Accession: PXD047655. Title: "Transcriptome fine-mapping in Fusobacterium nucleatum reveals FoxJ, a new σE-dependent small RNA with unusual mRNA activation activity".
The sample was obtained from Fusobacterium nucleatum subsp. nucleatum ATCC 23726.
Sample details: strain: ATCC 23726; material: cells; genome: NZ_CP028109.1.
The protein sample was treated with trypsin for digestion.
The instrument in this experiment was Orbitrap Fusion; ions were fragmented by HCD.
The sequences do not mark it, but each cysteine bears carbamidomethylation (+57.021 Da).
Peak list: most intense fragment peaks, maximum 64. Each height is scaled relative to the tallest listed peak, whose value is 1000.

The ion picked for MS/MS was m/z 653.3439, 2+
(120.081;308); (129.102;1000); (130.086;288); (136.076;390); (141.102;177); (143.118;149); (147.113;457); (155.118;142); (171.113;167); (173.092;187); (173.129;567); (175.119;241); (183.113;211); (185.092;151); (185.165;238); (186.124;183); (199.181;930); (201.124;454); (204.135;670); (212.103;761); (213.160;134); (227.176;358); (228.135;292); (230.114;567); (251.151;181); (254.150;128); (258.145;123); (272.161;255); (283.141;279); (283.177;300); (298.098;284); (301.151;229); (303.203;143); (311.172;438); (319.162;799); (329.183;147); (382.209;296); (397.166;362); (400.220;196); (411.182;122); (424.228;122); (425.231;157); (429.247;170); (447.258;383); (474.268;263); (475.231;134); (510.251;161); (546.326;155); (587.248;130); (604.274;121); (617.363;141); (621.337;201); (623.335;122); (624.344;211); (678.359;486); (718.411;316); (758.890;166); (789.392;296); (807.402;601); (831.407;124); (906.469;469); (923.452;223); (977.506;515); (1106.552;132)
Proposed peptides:
1) GATVAVQ(deam)GFGNVGK (confident, 99%)
Modifications: deamidation on Q7; Formula: C57H92N16O19; Matched intensity: 44%; Protein: Glutamate dehydrogenase (gluD, D5RE87); Protein's organism: Fusobacterium nucleatum; Order not fixed by the main ion series: G1-T3, G10-N11
Matched peaks: [(129.102, "y1-H2O"), (212.103, "b3-H2O"), (204.135, "y2"), (807.402, "y8"), (230.114, "b3"), (977.506, "y10"), (678.359, "y7"), (906.469, "y9"), (147.113, "y1"), (311.172, "b4-H2O"), (120.081, "imm. F"), (382.209, "b5-H2O"), (130.086, "y1-NH3"), (474.268, "y5"), (272.161, "internal-ATV"), (621.337, "y6"), (400.220, "b5"), (186.124, "y2-H2O"), (329.183, "b4"), (303.203, "y3"), (254.150, "internal-ATV-H2O")]